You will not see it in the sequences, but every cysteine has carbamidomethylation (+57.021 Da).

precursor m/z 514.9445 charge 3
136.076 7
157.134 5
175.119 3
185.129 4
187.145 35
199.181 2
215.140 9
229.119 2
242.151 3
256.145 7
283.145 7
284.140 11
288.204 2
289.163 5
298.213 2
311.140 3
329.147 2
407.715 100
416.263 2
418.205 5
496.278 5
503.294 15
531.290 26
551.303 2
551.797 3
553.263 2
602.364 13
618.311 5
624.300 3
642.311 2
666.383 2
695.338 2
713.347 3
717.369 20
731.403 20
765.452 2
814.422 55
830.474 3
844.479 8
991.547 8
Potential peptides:
* EIAQEAAVEVSQLR - 99%
Chemical formula: C65H111N19O24 | Matched intensity: 20% | Backbone bonds with an ion: 9 of 13 | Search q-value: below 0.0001
Annotation:
y1 175.119
a2 215.140
y2 288.204
y3 416.263
y4 503.294
y10²⁺ 551.303
b5-H2O 553.263
y5 602.364
b6-H2O 624.300
b6 642.311
b7-H2O 695.338
b7 713.347
y6 731.403
y7 830.474
Apparently also in the isolation window: TIPWLENR (2+), giving y2 289.163, y3 418.205, y4 531.290, y5 717.369, y6 814.422

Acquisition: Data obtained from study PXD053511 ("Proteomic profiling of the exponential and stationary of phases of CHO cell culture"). Organism(s): Cricetulus griseus. The sample: strain: CHO-K1GS (non-antibody producing); material: cell pellet; medium: CD FortiCHO with 4 mM L-glutamine; treatment: cycloheximide before harvest; dose: 100 µg/ml for 5 min; time: 96 h (exponential phase). The enzyme used for digestion was trypsin. Run on Orbitrap Eclipse, fragmented with HCD.